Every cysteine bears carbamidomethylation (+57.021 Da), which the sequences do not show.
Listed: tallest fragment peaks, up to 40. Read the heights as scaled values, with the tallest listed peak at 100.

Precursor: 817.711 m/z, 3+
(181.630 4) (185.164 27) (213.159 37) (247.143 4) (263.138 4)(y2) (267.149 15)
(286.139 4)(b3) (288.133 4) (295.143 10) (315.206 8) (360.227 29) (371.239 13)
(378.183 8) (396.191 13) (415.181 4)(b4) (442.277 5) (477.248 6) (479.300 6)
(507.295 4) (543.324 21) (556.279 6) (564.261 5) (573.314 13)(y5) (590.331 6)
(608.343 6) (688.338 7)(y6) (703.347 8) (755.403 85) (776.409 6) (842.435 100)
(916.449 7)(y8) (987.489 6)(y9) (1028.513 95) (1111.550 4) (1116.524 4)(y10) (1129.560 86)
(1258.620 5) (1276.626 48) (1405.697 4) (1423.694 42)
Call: GVEEVEGEYELTEAVEDGPRPF, probability 90%
Modified residues: none | Monoisotopic mass: 2450.1125 Da | Bond coverage: 8 of 21 | Measured neutral mass: 2450.111 Da | Termini: one end was not made by the enzyme | Residues whose order the peaks leave open: G1-E3, V5-T12, V15-E16, G18-R20, P21-F22

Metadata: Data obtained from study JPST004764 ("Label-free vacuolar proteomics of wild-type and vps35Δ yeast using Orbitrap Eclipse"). The sample was obtained from Saccharomyces cerevisiae. The sample: strain: BY4741; material: isolated vacuoles; genotype: vps35 deletion; time: stationary phase. The digesting enzyme was trypsin. Mass spectrometer Orbitrap Eclipse, fragmentation HCD.